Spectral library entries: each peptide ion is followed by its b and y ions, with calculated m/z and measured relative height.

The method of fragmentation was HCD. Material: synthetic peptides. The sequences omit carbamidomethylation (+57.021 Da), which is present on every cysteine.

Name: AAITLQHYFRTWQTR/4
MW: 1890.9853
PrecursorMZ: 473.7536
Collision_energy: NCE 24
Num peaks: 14
143.081 15 b2
256.166 2 b3
432.220 2 y9³⁺
474.906 2 y10³⁺
497.764 2 y7²⁺
512.600 15 y11³⁺
546.283 82 y12³⁺
579.296 10 y8²⁺
583.978 100 y13³⁺
607.657 29 y14³⁺
647.826 17 y9²⁺
711.855 20 y10²⁺
768.397 15 y11²⁺
818.921 19 y12²⁺

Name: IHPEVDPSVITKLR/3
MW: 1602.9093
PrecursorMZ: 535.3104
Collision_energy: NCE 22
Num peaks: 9
251.150 37 b2
315.719 1 y5²⁺
457.295 9 y8²⁺
517.346 2 y4
564.343 1 y10²⁺
630.430 3 y5
677.390 100 y12²⁺
691.341 3 b6
913.583 2 y8

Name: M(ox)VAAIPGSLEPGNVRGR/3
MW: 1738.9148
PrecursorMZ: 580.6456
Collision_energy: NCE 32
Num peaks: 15
175.119 7 y1
232.140 1 y2
247.111 15 b2
318.148 16 b3
378.217 10 y7²⁺
389.185 18 b4
502.269 5 b5
571.307 7 y11²⁺
619.834 100 y12²⁺
676.376 14 y13²⁺
711.894 22 y14²⁺
747.413 43 y15²⁺
755.427 11 y7
796.947 6 y16²⁺
997.554 2 y9

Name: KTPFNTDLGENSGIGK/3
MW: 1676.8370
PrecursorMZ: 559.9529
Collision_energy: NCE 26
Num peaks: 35
147.113 2 y1
204.134 19 y2
230.150 14 b2
288.161 2 y6²⁺
294.661 2 b5²⁺
317.218 3 y3
327.203 1 b3
345.184 4 b6²⁺
352.682 1 y7²⁺
374.240 8 y4
381.193 7 y8²⁺
402.698 10 b7²⁺
437.735 10 y9²⁺
459.240 3 b8²⁺
461.272 12 y5
474.271 6 b4
487.751 2 b9²⁺
545.772 1 y11²⁺
552.272 1 b10²⁺
575.315 32 y6
588.314 7 b5
652.810 1 b12²⁺
681.320 1 b13²⁺
689.362 4 b6
704.357 20 y7
724.854 7 y14²⁺
761.379 100 y8
766.373 1 b15²⁺
804.389 67 b7
874.463 21 y9
917.473 10 b8
974.494 5 b9
989.490 6 y10
1090.537 1 y11
1103.537 3 b10

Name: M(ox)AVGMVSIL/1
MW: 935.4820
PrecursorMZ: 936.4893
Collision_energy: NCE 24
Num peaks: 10
219.080 3 b2
318.148 17 b3
332.218 4 y3
375.170 9 b4
506.210 46 b5
605.279 100 b6
619.348 8 y6
692.311 40 b7
718.417 10 y7
805.395 52 b8

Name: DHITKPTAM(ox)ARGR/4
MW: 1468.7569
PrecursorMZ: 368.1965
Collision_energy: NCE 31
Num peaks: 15
175.119 3 y1
199.111 4 b5³⁺
232.140 3 y2
253.093 100 b2
292.489 24 y8³⁺
335.187 7 y9³⁺
339.179 16 y6²⁺
366.177 36 b3
389.703 49 y7²⁺
406.564 3 y11³⁺
438.229 72 y8²⁺
459.279 1 y4
467.225 9 b4
502.277 5 y9²⁺
552.801 5 y10²⁺

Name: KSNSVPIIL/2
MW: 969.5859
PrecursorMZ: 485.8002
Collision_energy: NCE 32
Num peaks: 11
132.102 34 y1
245.186 28 y2
258.642 6 b5²⁺
307.169 11 b6²⁺
330.177 3 b3
417.209 4 b4
455.323 3 y4
516.278 62 b5
613.330 12 b6
726.414 100 b7
839.499 13 b8

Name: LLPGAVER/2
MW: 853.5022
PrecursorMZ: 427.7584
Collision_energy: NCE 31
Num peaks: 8
175.119 10 y1
227.175 8 b2
304.162 3 y2
314.674 100 y6²⁺
403.230 6 y3
474.267 16 y4
531.289 73 y5
628.341 84 y6

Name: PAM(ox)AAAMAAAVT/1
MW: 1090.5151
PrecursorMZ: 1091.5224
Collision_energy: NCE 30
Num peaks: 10
169.097 8 b2
316.133 71 b3
387.170 62 b4
458.207 73 b5
529.244 100 b6
660.284 49 b7
731.321 63 b8
802.359 54 b9
873.396 36 b10
972.464 5 b11

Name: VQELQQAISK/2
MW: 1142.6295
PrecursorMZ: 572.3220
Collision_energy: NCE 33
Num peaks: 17
147.113 16 y1
228.134 75 b2
234.145 55 y2
347.229 21 y3
357.177 31 b3
394.237 2 y7²⁺
418.266 36 y4
470.261 4 b4
522.788 2 y9²⁺
546.325 31 y5
598.320 1 b5
674.383 37 y6
726.378 2 b6
787.467 48 y7
797.415 3 b7
916.510 100 y8
1044.568 8 y9

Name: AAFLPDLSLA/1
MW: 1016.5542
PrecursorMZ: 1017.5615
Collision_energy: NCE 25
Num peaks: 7
290.150 19 b3
403.234 15 b4
500.287 3 b5
615.335 100 y6
728.398 37 b7
815.430 27 b8
928.514 12 b9

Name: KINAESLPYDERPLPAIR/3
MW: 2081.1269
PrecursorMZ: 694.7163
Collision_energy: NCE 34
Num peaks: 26
175.119 29 y1
242.186 6 b2
288.203 3 y2
356.229 3 b3
411.769 14 y7²⁺
427.266 1 b4
456.293 7 y4
476.290 100 y8²⁺
533.804 3 y9²⁺
556.309 2 b5
615.336 2 y10²⁺
643.341 2 b6
663.862 32 y11²⁺
666.430 22 y6
720.404 9 y12²⁺
756.425 4 b7
763.920 38 y13²⁺
822.531 2 y7
828.441 24 y14²⁺
863.960 32 y15²⁺
897.973 1 b16²⁺
920.981 93 y16²⁺
951.573 6 y8
977.523 35 y17²⁺
1131.568 2 b10
1326.716 1 y11